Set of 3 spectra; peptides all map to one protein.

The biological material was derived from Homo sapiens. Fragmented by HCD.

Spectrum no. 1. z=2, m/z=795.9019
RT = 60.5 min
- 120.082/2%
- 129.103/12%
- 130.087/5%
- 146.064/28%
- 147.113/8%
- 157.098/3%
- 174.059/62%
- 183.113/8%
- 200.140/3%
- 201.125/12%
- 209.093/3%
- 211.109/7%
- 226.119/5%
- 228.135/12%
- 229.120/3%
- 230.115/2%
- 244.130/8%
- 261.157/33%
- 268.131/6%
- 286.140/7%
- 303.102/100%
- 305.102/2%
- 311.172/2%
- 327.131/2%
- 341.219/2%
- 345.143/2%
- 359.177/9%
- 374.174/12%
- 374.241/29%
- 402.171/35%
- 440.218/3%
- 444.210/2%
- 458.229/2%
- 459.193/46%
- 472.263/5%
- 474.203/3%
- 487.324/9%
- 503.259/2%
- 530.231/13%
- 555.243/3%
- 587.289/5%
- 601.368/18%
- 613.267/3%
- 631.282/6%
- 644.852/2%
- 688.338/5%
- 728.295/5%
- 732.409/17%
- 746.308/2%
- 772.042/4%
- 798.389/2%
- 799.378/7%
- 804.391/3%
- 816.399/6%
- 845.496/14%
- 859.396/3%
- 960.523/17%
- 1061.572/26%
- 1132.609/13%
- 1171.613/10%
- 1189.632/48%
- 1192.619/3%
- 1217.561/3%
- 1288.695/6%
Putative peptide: (+42.01)-MEVGATDLMNILNK
Conf.: 99%
Ions assigned: 129.103 -> y(1)-H2O, 130.087 -> y(1)-NH3, 146.064 -> a(1), 147.113 -> y(1), 157.098 -> VG internal, 174.059 -> b(1), 200.140 -> NI-CO internal, 201.125 -> EV-CO internal, 211.109 -> EV-H2O internal, 228.135 -> NI internal, 229.120 -> EV internal, 230.115 -> GAT internal, 244.130 -> y(2)-NH3, 261.157 -> y(2), 268.131 -> EVG-H2O internal, 286.140 -> EVG internal, 303.102 -> b(2), 341.219 -> NIL internal, 345.143 -> GATD internal, 359.177 -> LMN internal, 374.174 -> a(3), 374.241 -> y(3), 402.171 -> b(3), 459.193 -> b(4), 472.263 -> LMNI internal, 474.203 -> DLMN internal, 487.324 -> y(4), 530.231 -> b(5), 601.368 -> y(5), 613.267 -> b(6)-H2O, 631.282 -> b(6), 644.852 -> y(12)++, 728.295 -> b(7)-H2O, 732.409 -> y(6), 746.308 -> b(7), 845.496 -> y(7), 859.396 -> b(8), 960.523 -> y(8), 1061.572 -> y(9), 1132.609 -> y(10), 1171.613 -> y(11)-H2O, 1189.632 -> y(11), 1217.561 -> b(11), 1288.695 -> y(12)

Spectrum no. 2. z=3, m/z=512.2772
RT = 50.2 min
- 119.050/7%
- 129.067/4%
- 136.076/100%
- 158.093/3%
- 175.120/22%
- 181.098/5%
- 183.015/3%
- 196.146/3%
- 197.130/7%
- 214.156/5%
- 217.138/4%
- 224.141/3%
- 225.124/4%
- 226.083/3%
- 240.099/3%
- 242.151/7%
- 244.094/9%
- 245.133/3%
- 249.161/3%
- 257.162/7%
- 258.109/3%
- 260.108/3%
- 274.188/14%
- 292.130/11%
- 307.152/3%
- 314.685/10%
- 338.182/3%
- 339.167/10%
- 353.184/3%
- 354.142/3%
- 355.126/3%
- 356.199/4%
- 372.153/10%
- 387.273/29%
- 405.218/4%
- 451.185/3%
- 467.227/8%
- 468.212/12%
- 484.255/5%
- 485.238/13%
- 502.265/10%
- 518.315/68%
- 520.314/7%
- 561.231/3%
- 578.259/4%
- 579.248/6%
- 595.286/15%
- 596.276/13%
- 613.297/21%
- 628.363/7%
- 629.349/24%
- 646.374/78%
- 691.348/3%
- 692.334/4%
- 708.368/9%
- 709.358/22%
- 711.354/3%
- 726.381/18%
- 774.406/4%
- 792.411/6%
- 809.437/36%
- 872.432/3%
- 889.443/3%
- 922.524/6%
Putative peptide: QLNEQLYQMIVR
Conf.: 99%
Ions assigned: 136.076 -> imm. Y, 158.093 -> y(1)-NH3, 175.120 -> y(1), 214.156 -> a(2), 217.138 -> MI-CO internal, 224.141 -> b(2)-H2O, 225.124 -> b(2)-NH3, 226.083 -> NE-H2O internal, 240.099 -> EQ-H2O internal, 242.151 -> b(2), 244.094 -> NE internal, 245.133 -> MI internal, 257.162 -> y(2)-NH3, 258.109 -> EQ internal, 260.108 -> QM internal, 274.188 -> y(2), 292.130 -> YQ internal, 338.182 -> b(3)-H2O, 339.167 -> b(3)-NH3, 354.142 -> NEQ-H2O internal, 372.153 -> NEQ internal, 387.273 -> y(3), 405.218 -> y(6)++, 467.227 -> b(4)-H2O, 468.212 -> b(4)-NH3, 485.238 -> b(4), 518.315 -> y(4), 595.286 -> b(5)-H2O, 596.276 -> b(5)-NH3, 613.297 -> b(5), 629.349 -> y(5)-NH3, 646.374 -> y(5), 708.368 -> b(6)-H2O, 709.358 -> b(6)-NH3, 726.381 -> b(6), 792.411 -> y(6)-NH3, 809.437 -> y(6), 889.443 -> b(7), 922.524 -> y(7)

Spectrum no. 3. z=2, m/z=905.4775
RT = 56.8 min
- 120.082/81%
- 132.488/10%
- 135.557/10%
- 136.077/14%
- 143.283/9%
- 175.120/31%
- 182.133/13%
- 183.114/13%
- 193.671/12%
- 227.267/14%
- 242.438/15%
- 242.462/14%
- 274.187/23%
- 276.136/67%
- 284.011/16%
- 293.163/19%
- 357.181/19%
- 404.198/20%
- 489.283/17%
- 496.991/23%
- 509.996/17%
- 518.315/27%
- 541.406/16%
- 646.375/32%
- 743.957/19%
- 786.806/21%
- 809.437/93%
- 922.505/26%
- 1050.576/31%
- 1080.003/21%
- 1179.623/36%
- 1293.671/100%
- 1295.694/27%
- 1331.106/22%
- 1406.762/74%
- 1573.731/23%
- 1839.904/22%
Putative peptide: AGFQLNEQLYQMIVR
Conf.: 99%
Ions assigned: 120.082 -> imm. F, 136.077 -> imm. Y, 175.120 -> y(1), 274.187 -> y(2), 276.136 -> b(3), 357.181 -> LNE internal, 404.198 -> b(4), 518.315 -> y(4), 646.375 -> y(5), 809.437 -> y(6), 1050.576 -> y(8), 1179.623 -> y(9), 1293.671 -> y(10), 1406.762 -> y(11)

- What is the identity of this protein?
  Calpain small subunit 2 (CAPNS2, Q96L46).

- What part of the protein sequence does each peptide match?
  MEVGATDLMNILNK (93-106), AGFQLNEQLYQMIVR (181-195), QLNEQLYQMIVR (184-195).

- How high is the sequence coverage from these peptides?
  Of 248 residues, they cover 29 (12%).